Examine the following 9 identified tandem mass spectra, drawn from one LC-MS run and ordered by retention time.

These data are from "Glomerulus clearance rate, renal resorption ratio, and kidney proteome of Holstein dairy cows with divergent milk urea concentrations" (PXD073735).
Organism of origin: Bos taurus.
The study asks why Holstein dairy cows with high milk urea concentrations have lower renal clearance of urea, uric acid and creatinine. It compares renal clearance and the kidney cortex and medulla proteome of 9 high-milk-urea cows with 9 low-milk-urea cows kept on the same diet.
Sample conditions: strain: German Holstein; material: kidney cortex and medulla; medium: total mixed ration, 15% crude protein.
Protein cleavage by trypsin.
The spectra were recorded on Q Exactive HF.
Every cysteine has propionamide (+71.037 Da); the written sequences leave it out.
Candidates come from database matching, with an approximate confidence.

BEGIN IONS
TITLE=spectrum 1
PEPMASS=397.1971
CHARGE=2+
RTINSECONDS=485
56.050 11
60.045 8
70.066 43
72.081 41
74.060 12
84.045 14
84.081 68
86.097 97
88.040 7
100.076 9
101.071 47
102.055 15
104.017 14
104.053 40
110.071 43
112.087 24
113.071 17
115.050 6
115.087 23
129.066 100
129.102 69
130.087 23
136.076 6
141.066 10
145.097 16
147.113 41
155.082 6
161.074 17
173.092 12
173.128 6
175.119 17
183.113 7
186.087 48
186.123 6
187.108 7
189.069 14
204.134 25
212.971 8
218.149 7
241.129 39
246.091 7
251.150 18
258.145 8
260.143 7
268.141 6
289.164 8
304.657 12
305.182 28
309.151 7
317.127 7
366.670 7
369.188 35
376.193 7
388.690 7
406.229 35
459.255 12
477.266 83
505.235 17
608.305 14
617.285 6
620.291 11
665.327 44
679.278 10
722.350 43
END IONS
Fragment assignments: {"y1 +K": 147.113, "y2 +G": 204.134, "y3 +T": 305.182, "y4 +T": 406.229, "y5 +A": 477.266, "y6 +M": 608.305, "y6++": 304.657, "y7 +G": 665.327, "y8 +G": 722.350, "b2 +AG": 129.066, "b3 +G": 186.087, "b4 +M": 317.127, "y1-H2O": 129.102, "y1-NH3": 130.087, "y2-H2O": 186.123, "y2-NH3": 187.108, "y5-H2O": 459.255, "a2": 101.071, "int GG": 115.050, "int AT-CO": 145.097, "int AT-H2O": 155.082, "int GM-CO": 161.074, "int AT": 173.092, "int GM": 189.069, "int GGM": 246.091, "imm. T": 74.060, "imm. K-NH3": 84.081, "imm. M": 104.053}
Candidates, best first: {"AGGMATTGK": "99%"}
Modified residues: none
Order not shown by the fragments: none

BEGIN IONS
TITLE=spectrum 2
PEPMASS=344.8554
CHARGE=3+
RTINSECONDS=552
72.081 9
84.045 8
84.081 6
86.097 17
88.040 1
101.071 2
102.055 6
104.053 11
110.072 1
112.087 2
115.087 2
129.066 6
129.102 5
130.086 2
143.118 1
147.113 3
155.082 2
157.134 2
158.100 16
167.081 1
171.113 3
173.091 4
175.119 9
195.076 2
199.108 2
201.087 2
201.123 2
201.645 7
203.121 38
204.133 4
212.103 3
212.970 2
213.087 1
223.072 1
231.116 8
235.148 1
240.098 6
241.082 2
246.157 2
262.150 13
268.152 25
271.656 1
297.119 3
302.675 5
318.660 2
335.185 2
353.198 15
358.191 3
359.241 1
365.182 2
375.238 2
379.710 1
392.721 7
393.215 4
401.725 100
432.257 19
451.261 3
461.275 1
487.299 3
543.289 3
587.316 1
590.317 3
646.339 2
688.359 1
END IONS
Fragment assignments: {"y1 +R": 175.119, "y3++ +VK": 201.645, "y5++ +SD": 302.675, "y6++ +T": 353.198, "y7++ +P": 401.725, "y7+++": 268.152, "y8++ +V": 451.261, "b2 +MV": 231.116, "y5-NH3": 587.316, "y6-NH3": 688.359, "y7-H2O++": 392.721, "y7-NH3++": 393.215, "a2": 203.121, "int PT-CO": 171.113, "int PT": 199.108, "imm. V": 72.081, "imm. K-NH3": 84.081, "imm. D": 88.040, "imm. M": 104.053, "imm. R-NH3": 112.087}
Candidates, best first: {"MVPTSDVKR": "99%"}
Modified residues: none
Protein match: DUF4592 domain-containing protein (KIAA1210, A0AAA9TQM0)
Taxon: Bos taurus
Order not shown by the fragments: S5-D6, V7-K8

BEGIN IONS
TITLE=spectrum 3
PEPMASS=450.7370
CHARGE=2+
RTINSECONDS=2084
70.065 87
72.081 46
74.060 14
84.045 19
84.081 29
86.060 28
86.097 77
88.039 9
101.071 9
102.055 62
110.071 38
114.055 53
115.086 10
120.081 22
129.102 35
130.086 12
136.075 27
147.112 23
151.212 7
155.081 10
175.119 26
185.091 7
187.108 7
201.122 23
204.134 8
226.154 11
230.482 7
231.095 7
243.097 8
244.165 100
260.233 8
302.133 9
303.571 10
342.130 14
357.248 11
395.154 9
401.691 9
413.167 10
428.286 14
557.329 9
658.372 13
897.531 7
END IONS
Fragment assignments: {"y1 +K": 147.112, "y2 +P": 244.165, "y3 +L": 357.248, "y4 +A": 428.286, "y5 +E": 557.329, "y6 +T": 658.372, "b1 +[+42.0106]-A": 114.055, "b2 +E": 243.097, "y1-H2O": 129.102, "y1-NH3": 130.086, "y2-H2O": 226.154, "a1": 86.060, "int ET": 231.095, "int TEA": 302.133, "imm. P": 70.065, "imm. T": 74.060, "imm. E-H2O": 84.045, "imm. K-NH3": 84.081, "imm. L/I": 86.097, "imm. E": 102.055}
Candidates, best first: {"[+42.0106]-AETEALPK": "99%"}
Modified residues: acetylation on the N-terminus
Protein match: Protein HTATIP2 (HTATIP2, A0AAA9SZM8)
Taxon: Bos taurus
Order not shown by the fragments: none

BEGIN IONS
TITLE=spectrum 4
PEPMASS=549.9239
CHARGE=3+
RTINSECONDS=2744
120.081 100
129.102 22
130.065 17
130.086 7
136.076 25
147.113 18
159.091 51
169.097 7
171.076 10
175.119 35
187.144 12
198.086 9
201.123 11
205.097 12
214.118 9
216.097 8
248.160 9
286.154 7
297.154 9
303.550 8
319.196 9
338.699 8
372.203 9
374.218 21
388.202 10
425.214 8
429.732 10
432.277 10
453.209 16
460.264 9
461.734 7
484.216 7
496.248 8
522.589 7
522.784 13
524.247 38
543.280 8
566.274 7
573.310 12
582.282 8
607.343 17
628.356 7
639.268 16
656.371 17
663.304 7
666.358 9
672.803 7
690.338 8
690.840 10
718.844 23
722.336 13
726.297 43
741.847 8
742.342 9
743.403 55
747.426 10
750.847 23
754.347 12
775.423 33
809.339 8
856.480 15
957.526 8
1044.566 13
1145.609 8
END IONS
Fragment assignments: {"y1 +R": 175.119, "y3 +YD": 453.209, "y4 +A": 524.247, "y5 +D": 639.268, "y6 +S": 726.297, "y11++": 672.803, "y12++ +V": 722.336, "y13++ +G": 750.847, "b2 +FG": 205.097, "b4 +VR": 460.264, "b7 +FPA": 775.423, "b8++ +M[+15.9949]": 461.734, "y7-CH4SO": 809.339, "y12-CH4SO++": 690.338, "y13-CH4SO++": 718.844, "y13-H2O++": 741.847, "y13-NH3++": 742.342, "b3-H2O": 286.154, "b9-H2O++": 496.248, "a7": 747.426, "int PA": 169.097, "imm. F": 120.081, "imm. Y": 136.076, "y12-CH4SO++ 13C": 690.840}
Candidates, best first: {"FGVRFPAM[+15.9949]SDAYDR": "99%"}
Modified residues: oxidation on M8
Order not shown by the fragments: F5-A7, Y12-D13
Likely interfering peptide: QSVWTSTISSHLATK, charge 3, m/z 549.29; its peaks: y1 147.113, b2 216.097, y2 248.160, y3 319.196, y6 656.371, y7 743.403, y10 1044.566, y11 1145.609

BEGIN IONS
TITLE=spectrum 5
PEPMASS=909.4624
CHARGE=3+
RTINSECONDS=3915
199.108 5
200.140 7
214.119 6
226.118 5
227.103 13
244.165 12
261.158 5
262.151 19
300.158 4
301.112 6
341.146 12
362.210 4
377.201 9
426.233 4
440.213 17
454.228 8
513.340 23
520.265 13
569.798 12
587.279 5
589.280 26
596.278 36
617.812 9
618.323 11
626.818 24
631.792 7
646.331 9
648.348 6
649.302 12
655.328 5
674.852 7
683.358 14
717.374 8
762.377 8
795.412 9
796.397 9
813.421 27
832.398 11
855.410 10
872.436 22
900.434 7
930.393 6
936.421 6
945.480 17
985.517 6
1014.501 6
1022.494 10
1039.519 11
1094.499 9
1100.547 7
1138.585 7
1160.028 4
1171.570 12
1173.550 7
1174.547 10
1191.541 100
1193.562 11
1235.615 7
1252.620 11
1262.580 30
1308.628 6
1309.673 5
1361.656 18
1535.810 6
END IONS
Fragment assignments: {"y2 +SR": 262.151, "y6": 649.302, "y7 +I": 762.377, "y8 +C": 936.421, "y10 +GT": 1094.499, "y11 +P": 1191.541, "y11++": 596.278, "y12 +A": 1262.580, "y12++": 631.792, "y13 +V": 1361.656, "b7": 813.421, "b9 +PE": 1039.519, "b9++": 520.265, "b10 +V": 1138.585, "b10++": 569.798, "b11 +N": 1252.620, "b11++": 626.818, "b12++ +I": 683.358, "b14 +VA": 1535.810, "y11-H2O": 1173.550, "y11-H2O++": 587.279, "y17-NH3++": 900.434, "b6-H2O": 648.348, "b7-H2O": 795.412, "b7-NH3": 796.397, "b9-NH3": 1022.494, "b11-NH3": 1235.615, "b11-H2O++": 617.812, "b12-NH3++": 674.852, "int PE-CO": 199.108, "int VN": 214.119, "int APG": 226.118, "int PE": 227.103, "int PEVN": 440.213, "y11-H2O 13C": 1174.547}
Candidates, best first: {"QTIHSVFPEVNIVAPGTCIGNTDSR": "90%"}
Modified residues: only the fixed ones
Protein match: N-fatty-acyl-amino acid synthase/hydrolase PM20D1 (PM20D1, Q2T9M7)
Taxon: Bos taurus
Order not shown by the fragments: Q1-F7, P8-E9, G16-T17, G20-D23, S24-R25

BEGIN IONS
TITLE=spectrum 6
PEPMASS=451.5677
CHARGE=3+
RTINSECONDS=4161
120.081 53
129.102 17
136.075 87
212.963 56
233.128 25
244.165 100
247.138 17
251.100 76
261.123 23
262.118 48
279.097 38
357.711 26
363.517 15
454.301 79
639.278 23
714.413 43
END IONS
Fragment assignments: {"y2 +PK": 244.165, "y4 +PL": 454.301, "y6 +PY": 714.413, "y6++": 357.711, "b2 +DY": 279.097, "b5 +FNV": 639.278, "y1-H2O": 129.102, "a2": 251.100, "int PY-CO": 233.128, "int PY": 261.123, "int FN": 262.118, "imm. F": 120.081, "imm. Y": 136.075}
Candidates, best first: {"DYFNVPYPLPK": "90%"}
Modified residues: none
Protein match: Aminopeptidase (NPEPPS, E1BP91)
Taxon: Bos taurus
Order not shown by the fragments: D1-Y2, F3-V5, P6-Y7, P8-L9, P10-K11

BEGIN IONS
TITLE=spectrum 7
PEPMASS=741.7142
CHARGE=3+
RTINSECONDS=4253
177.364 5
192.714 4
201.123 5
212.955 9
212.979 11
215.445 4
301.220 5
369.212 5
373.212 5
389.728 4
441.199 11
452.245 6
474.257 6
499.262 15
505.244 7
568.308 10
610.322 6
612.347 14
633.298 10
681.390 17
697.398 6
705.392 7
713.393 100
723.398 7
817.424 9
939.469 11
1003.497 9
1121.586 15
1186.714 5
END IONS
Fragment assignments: {"y4": 505.244, "y5 +Q": 633.298, "y7 +AL": 817.424, "y9 +GE": 1003.497, "b6": 568.308, "b7 +I": 681.390, "b11": 1121.586, "int PLDD": 441.199}
Candidates, best first: {"IPGSVNIPLDDVGEALQM[+15.9949]NPK": "90%"}
Modified residues: oxidation on M18
Order not shown by the fragments: I1-N6, P8-D11, G13-E14, A15-L16, M18-K21

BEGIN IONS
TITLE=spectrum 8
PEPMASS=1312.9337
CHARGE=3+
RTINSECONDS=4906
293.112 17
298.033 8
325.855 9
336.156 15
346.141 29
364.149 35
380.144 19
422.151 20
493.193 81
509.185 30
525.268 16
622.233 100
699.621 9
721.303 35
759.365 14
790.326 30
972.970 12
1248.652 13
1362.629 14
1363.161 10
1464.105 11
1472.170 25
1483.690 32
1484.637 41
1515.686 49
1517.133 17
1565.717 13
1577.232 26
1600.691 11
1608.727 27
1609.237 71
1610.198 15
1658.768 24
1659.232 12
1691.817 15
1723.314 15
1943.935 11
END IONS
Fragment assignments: {"y5": 525.268, "y7 +AY": 759.365, "y11": 1248.652, "y17": 1943.935, "y25++": 1472.170, "y26++ +S": 1515.686, "y28++ +SV": 1608.727, "b3 +[+42.0106]-ASY": 364.149, "b4 +E": 493.193, "b5 +E": 622.233, "b6 +V": 721.303, "y26-CH4SO++": 1483.690, "b3-H2O": 346.141, "b7-H2O": 790.326, "a3": 336.156, "int YE": 293.112, "int SYE": 380.144, "int YEE": 422.151, "int SYEE": 509.185, "y28++ 13C": 1609.237}
Candidates, best first: {"[+42.0106]-ASYEEVSVSGYEEFM[+15.9949]QVVEQHSDKTIFAYFSGSK": "90%"}
Modified residues: acetylation on the N-terminus and oxidation on M15
Protein match: Thioredoxin domain-containing protein 17 (TXNDC17, A0AAA9T355)
Taxon: Bos taurus
Order not shown by the fragments: A1-Y3, S7-V8, G10-V17, V18-D23, K24-F27, A28-Y29, F30-K34

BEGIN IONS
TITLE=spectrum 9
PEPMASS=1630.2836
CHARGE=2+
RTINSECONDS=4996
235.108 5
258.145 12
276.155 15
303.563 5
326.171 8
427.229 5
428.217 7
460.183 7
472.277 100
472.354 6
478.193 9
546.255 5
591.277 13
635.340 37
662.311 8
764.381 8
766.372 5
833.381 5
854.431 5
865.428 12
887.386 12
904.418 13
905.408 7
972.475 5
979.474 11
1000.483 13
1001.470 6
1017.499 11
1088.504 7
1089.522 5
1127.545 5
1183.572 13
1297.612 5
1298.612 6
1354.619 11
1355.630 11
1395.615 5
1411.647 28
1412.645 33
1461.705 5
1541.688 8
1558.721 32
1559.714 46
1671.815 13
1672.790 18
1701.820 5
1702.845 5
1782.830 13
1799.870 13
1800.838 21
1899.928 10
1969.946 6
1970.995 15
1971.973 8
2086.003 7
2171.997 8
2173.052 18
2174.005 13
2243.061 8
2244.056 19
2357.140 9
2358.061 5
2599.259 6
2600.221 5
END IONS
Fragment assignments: {"y2 +EK": 276.155, "y4 +PV": 472.277, "y5 +Y": 635.340, "y6 +E": 764.381, "y7 +T": 865.428, "y8 +N": 979.474, "y10 +GF": 1183.572, "y11 +N": 1297.612, "y12 +G": 1354.619, "y13 +G": 1411.647, "y14 +F": 1558.721, "y15 +I": 1671.815, "y16 +Q": 1799.870, "y18 +AV": 1969.946, "y20 +SD": 2171.997, "y21 +A": 2243.061, "b2 +AY": 235.108, "b5 +AGD": 478.193, "b6 +I": 591.277, "b7 +A": 662.311, "b9 +NQ": 904.418, "b10 +L": 1017.499, "b17": 1701.820, "y2-H2O": 258.145, "y14-NH3": 1541.688, "y16-NH3": 1782.830, "b5-H2O": 460.183, "b9-NH3": 887.386, "b10-NH3": 1000.483, "int PVE": 326.171, "int IANQ": 427.229, "y11 13C": 1298.612, "y12 13C": 1355.630, "y13 13C": 1412.645, "y14 13C": 1559.714, "y21 13C": 2244.056}
Candidates, best first: {"AYAGDIANQLASDAVQIFGGNGFNTEYPVEK": "99%"}
Modified residues: none
Protein match: Medium-chain specific acyl-CoA dehydrogenase, mitochondrial (ACADM, Q3SZB4)
Taxon: Bos taurus
Order not shown by the fragments: A1-Y2, A3-D5, N8-Q9, S12-D13, A14-V15, G22-F23, P28-V29, E30-K31